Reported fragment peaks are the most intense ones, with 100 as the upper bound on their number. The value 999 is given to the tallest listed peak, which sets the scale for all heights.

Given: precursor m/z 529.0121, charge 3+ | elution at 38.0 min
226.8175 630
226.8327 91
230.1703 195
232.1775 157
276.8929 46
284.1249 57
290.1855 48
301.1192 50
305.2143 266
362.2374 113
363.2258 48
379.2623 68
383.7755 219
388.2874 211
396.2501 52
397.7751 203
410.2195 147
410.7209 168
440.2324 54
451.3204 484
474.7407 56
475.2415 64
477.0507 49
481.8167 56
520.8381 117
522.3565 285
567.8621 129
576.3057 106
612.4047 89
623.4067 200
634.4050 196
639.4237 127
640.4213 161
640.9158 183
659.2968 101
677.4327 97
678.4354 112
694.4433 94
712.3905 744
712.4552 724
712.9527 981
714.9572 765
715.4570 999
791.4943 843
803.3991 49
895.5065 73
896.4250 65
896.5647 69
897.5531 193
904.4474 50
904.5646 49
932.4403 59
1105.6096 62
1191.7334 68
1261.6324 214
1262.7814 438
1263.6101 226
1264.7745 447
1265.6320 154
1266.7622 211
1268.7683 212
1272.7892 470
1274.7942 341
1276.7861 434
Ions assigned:
791.4943  y5
451.3204  y1
522.3565  y2
305.2143  tag ion
397.7751  b2^2+
623.4067  y3
567.8621  b6^2+
362.2374  b1
694.4433  y4
612.4047  y6^2+
481.8167  b4^2+
396.2501  y5^2+
Leading candidate: [+304.2071]-GK[+304.2071]PATAK[+304.2071] [0.99]
Explained intensity: 19%
Backbone bonds with an ion: 6 of 6
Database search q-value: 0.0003
From protein: histidine kinase (cheA, Q6MHS1)
Location: 395-401
Stretches of unproven order: none

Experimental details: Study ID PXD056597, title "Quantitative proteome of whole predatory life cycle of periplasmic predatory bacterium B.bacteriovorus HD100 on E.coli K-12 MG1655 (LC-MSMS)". The sample is from Bdellovibrio bacteriovorus HD100. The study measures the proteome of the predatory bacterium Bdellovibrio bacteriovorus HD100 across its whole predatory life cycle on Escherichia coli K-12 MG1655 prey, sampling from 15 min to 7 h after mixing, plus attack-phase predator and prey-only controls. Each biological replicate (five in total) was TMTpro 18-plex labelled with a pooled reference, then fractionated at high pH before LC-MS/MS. Sample conditions: strain: HD100 and K-12 MG1655; material: cell pellet; genotype: wild type; medium: Ca/HEPES buffer. Proteolysis: trypsin. Instrument for these spectra: Orbitrap Fusion Lumos.